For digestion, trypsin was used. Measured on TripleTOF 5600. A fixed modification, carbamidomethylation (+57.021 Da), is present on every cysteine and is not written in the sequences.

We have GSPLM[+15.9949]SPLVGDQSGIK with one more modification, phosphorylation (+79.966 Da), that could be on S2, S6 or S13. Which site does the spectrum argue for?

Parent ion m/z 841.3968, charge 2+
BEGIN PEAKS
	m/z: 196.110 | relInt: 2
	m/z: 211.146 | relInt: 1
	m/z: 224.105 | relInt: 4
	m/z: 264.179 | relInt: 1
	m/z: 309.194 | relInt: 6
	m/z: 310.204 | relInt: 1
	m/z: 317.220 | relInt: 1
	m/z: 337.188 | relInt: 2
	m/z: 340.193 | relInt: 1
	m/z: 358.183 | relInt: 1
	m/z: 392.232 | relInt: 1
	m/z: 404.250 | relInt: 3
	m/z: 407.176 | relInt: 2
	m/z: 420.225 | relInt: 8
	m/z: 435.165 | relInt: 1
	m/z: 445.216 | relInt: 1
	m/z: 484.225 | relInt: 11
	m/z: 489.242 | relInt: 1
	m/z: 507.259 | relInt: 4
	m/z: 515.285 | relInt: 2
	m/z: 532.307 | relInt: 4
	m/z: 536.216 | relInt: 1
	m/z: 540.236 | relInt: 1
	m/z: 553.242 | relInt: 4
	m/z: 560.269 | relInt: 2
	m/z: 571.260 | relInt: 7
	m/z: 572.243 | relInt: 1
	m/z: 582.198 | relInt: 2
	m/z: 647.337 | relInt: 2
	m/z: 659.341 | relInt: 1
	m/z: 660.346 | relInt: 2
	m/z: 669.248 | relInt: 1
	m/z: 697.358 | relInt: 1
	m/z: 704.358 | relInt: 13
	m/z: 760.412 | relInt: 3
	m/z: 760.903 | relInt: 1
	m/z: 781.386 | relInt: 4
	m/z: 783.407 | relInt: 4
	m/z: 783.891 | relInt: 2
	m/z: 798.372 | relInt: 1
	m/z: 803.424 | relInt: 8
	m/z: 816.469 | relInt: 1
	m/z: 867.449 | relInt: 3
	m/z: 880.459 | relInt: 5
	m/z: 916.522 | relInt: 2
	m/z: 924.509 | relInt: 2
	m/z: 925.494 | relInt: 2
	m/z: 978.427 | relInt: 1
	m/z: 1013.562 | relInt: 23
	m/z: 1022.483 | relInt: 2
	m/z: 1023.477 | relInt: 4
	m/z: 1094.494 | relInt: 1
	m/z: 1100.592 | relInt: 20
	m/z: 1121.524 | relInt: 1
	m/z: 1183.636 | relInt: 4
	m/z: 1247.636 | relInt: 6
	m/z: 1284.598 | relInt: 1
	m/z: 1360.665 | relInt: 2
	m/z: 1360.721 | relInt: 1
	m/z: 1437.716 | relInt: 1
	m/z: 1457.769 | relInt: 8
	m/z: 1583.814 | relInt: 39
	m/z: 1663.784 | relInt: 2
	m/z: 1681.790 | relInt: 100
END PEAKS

The modification is on S2: GS[+79.9663]PLM[+15.9949]SPLVGDQSGIK. Localization to S2 is in line with y11 at 1100.592, y12 at 1247.636 and y14 at 1457.769; localization to S6 is not. Take y7 at 704.358, y10 at 1013.562 and y11 at 1100.592: this evidence fits S2 and not S13.

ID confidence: 0.99
Assigned peaks: b3-H3PO4 (224.11) | y3 (317.22) | b4-H3PO4 (337.19) | int. PLM[+15.9949] (358.18) | y4 (404.25) | b4 (435.17) | int. PLM[+15.9949]S (445.22) | b5-H3PO4 (484.23) | y5-NH3 (515.29) | y5 (532.31) | b6-H3PO4 (571.26) | b5 (582.20) | y6 (647.34) | y7 (704.36) | b8-H3PO4 (781.39) | y8 (803.42) | b9-H3PO4 (880.46) | y9 (916.52) | b9 (978.43) | y10 (1013.56) | y11 (1100.59) | y12-CH4SO (1183.64) | y12 (1247.64) | y13 (1360.72) | b15-H3PO4 (1437.72) | y14 (1457.77) | parent (1681.79)